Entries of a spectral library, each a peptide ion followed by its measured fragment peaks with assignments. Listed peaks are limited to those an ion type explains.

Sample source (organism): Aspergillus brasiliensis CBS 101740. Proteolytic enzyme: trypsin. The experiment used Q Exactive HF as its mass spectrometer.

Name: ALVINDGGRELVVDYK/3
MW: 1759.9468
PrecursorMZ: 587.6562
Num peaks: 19
129.1020 322 y(1)-H2O
130.0861 157 y(1)-NH3
136.0759 238 Y immonium
147.1125 347 y(1)
157.1334 999 a(2)
185.1281 658 b(2)
185.1646 260 int(LV-CO)
213.1601 95 int(LV)
284.1966 150 b(3)
292.1652 96 y(2)-H2O
310.1758 980 y(2)
425.2006 156 y(3)
524.2661 75 y(4)
568.3058 155 y(10)^2
625.8217 41 y(11)^2
682.8448 200 y(12)^2
739.3849 400 y(13)^2
788.9197 393 y(14)^2
1135.6075 59 y(10)
Reliability: 99%